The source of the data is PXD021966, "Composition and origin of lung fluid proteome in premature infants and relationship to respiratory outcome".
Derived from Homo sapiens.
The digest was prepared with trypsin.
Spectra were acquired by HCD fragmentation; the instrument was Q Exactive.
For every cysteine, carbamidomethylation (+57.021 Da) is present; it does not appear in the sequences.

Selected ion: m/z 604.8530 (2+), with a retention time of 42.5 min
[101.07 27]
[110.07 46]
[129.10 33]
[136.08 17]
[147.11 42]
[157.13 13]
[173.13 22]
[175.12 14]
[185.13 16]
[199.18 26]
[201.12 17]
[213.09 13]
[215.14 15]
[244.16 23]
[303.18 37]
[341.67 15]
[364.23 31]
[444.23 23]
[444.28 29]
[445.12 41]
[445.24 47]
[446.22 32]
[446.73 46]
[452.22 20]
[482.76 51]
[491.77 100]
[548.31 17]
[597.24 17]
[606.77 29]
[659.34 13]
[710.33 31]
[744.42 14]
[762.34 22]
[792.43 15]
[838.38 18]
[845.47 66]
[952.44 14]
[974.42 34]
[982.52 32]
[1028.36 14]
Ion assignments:
y1 +K	147.11
y6	744.42
y7 +T	845.47
y8 +H	982.52
y8++	491.77
y9++ +L	548.31
b3 +ILH	364.23
y1-H2O	129.10
y8-H2O++	482.76
a2	199.18
Imm-Q	101.07
Imm-H	110.07
Likeliest peptide: ILHTELNLQK
Estimated probability: 0.99
Formula: C54H93N15O16
Monoisotopic mass: 1207.6925 Da
Mass error: -0.8 ppm
Share of listed intensity explained: 43%
Measured neutral mass: 1207.691 Da
Specificity: one end was not made by the enzyme
Order taken from the database: E5-Q9